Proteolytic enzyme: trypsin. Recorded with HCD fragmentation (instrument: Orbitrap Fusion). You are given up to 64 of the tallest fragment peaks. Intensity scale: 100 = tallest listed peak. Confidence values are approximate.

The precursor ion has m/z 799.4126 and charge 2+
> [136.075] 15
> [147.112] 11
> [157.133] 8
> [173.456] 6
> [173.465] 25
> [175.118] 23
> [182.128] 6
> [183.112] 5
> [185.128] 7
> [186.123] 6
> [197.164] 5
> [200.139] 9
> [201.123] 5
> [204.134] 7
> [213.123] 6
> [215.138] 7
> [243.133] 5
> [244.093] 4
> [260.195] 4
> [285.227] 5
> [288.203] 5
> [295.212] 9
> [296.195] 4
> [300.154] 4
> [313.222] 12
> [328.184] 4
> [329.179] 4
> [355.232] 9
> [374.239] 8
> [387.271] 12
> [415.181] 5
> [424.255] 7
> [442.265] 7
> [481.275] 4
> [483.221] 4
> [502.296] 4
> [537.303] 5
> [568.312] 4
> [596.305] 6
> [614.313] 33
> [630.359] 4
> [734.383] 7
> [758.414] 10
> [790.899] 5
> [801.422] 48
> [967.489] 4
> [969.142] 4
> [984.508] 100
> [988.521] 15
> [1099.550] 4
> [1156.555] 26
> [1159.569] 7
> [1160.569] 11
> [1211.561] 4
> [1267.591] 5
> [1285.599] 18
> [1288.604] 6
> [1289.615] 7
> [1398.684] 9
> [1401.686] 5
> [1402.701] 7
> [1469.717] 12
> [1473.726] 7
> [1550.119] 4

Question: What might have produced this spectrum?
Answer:
  KALEGDPEQQDVIR: 99%

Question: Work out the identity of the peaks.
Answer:
m/z 984.508: y8+
m/z 614.313: b6+
m/z 1156.555: y10+
m/z 175.118: y1+
m/z 1285.599: y11+
m/z 387.271: y3+
m/z 1469.717: y13+
m/z 313.222: b3+
m/z 758.414: y6+
m/z 200.139: b2+
m/z 295.212: b3-H2O+
m/z 1398.684: y12+
m/z 157.133: internal AL-CO
m/z 442.265: b4+
m/z 424.255: b4-H2O+
m/z 185.128: internal AL
m/z 215.138: internal LE-CO
m/z 182.128: b2-H2O+
m/z 596.305: b6-H2O+
m/z 288.203: y2+
m/z 183.112: b2-NH3+
m/z 415.181: internal LEGD
m/z 1267.591: y11-H2O+
m/z 285.227: a3+
m/z 790.899: prec-NH3++
m/z 243.133: internal LE
m/z 481.275: b5-H2O+
m/z 1211.561: b11+
m/z 296.195: b3-NH3+
m/z 300.154: internal LEG
m/z 483.221: internal PEQQ
m/z 967.489: y8-NH3+
m/z 244.093: internal QD
m/z 328.184: internal DVI
m/z 630.359: y5+
m/z 502.296: y4+

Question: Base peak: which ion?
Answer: m/z 984.508 is labelled y8+, which refers to the last 8 residues (PEQQDVIR), charge 1+.

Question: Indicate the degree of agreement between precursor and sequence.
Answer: Calculation gives m/z 799.4127, hence an error of -0.1 ppm.

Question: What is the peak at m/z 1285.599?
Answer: That peak, m/z 1285.599, is y11+: the last 11 residues (EGDPEQQDVIR), charge 1+.

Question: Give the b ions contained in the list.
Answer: b2, b3, b4, b6 and b11.